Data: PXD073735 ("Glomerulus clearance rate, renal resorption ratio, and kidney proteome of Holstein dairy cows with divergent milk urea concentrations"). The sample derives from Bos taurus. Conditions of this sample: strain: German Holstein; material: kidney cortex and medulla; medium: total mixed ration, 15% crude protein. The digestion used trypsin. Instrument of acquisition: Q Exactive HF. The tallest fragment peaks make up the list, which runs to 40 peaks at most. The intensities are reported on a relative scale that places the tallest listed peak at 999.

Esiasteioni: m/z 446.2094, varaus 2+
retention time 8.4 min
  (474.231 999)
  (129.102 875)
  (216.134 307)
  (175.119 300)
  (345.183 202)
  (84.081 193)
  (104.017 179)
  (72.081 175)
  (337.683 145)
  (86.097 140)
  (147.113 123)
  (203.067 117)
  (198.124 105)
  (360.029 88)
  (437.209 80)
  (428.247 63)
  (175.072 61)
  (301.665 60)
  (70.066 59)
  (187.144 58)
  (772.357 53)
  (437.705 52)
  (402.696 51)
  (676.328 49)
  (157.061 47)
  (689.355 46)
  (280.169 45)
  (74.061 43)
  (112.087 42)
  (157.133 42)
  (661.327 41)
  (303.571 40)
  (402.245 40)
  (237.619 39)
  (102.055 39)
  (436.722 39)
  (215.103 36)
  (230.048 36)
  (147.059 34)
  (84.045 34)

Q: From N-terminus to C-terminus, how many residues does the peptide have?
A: Residue count: 8.

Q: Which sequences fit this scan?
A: SDSKPSDR
Match confidence: 0.99

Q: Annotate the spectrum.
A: 70.07 is imm P | 84.08 is imm K-NH3 | 112.09 is imm R-NH3 | 175.07 is a2 | 175.12 is y1 | 203.07 is b2 | 237.62 is y4²⁺ | 301.67 is y5²⁺ | 345.18 is y6²⁺ | 402.70 is y7²⁺ | 437.21 is precursor-H2O²⁺ | 474.23 is y4 | 689.36 is y6

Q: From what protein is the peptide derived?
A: Electrogenic sodium bicarbonate cotransporter 1 (SLC4A4, Q9GL77), residues 1059 to 1066.

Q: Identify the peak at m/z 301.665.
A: m/z 301.665 = y5²⁺; the last 5 residues (KPSDR), charge 2+.

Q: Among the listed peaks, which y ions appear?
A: y1, y4, y5, y6 and y7.

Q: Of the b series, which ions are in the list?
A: b2.